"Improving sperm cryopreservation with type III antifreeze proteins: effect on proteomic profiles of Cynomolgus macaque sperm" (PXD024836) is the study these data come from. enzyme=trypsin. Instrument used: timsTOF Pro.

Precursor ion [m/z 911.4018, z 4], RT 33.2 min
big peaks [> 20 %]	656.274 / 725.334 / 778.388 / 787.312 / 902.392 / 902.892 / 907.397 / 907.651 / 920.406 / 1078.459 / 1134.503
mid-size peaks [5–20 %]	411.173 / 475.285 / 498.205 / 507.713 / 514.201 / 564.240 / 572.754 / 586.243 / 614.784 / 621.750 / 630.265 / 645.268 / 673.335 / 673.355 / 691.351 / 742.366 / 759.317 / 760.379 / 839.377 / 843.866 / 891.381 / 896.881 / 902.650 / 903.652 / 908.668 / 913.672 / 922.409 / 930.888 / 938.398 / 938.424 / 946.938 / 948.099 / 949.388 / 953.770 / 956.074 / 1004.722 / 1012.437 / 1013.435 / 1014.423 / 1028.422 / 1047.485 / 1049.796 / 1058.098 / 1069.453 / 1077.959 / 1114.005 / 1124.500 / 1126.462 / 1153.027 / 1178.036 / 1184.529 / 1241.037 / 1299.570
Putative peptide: C[Carbamidomethyl]IHSSAMPQNYQDSLGHEVIVNNQC[Carbamidomethyl]STN[Ammonia-loss]SLQK
Posterior probability: 0.35
Peaks accounted for: 475.29 is y4, 673.36 is y6, 760.38 is y7, 920.41 is y8, 411.17 is b3, 498.21 is b4, 656.27 is b6, 787.31 is b7, 1012.44 is b9, 1126.46 is b10, 645.27 is b11^2+, 1028.42 is b18^2+, 1077.96 is b19^2+, 1134.50 is b20^2+, 1241.04 is b22^2+, 742.37 is y7-H2O, 902.39 is y8-H2O, 572.75 is y10-H2O^2+, 630.27 is y11-NH3^2+, 946.94 is y17-H2O^2+, 1047.49 is y19-NH3^2+, 1069.45 is b19-NH3^2+, 759.32 is a7, 1013.44 is b9 isotope, 1078.46 is b19^2+ isotope